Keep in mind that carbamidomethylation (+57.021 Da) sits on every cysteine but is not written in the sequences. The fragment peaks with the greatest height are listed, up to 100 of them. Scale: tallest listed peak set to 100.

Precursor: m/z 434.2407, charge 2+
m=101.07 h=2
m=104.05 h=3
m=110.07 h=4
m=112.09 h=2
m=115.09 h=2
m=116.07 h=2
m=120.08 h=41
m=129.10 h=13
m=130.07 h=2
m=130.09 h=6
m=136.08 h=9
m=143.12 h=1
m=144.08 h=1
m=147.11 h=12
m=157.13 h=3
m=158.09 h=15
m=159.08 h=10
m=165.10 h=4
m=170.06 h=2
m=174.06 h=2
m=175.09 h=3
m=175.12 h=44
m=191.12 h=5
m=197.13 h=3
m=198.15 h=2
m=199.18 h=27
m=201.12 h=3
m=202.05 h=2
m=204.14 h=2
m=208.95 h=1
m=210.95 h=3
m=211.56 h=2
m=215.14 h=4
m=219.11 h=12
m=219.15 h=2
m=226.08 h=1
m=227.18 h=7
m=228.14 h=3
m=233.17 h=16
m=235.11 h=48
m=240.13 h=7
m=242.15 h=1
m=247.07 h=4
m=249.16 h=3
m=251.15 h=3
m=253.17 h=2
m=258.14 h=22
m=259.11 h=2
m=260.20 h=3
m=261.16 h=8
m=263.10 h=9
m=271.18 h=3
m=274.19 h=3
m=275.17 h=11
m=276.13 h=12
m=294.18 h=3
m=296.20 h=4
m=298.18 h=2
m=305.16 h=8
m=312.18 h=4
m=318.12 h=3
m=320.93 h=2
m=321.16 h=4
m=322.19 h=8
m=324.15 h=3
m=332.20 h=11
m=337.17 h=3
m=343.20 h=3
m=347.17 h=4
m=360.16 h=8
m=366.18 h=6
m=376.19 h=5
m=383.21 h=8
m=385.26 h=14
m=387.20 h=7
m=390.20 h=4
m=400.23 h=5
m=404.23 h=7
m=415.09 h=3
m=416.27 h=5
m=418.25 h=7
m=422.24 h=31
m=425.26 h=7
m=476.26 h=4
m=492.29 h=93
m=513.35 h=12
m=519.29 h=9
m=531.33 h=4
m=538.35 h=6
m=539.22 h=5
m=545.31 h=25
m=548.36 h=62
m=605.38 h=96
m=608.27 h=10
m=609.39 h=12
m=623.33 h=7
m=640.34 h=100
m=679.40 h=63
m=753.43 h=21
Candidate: DFIAFVR [0.75]; none of these [0.25]
Peak assignments: Imm-R-NH3 = 112.09, Imm-F = 120.08, y1-NH3 = 158.09, y1 = 175.12, a2 = 235.11, b2 = 263.10, y2 = 274.19, int. FIA = 332.20, b3 = 376.19, y3-NH3 = 404.23, y4 = 492.29, y5 = 605.38

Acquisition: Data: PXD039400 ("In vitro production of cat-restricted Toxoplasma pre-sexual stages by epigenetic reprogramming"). The study's record names Homo sapiens and Toxoplasma gondii RH. Experimental condition: strain: RH AP2XII-1 mAID / AP2XI-2 mAID; material: infected human foreskin fibroblast cells; genotype: AP2XII-1 and AP2XI-2 conditional double knockdown (auxin-inducible degron); treatment: indole-3-acetic acid (AP2 depletion); time: 48 h; medium: DMEM with 10% fetal bovine serum. The digestion used trypsin. Acquisition instrument: Q Exactive HF.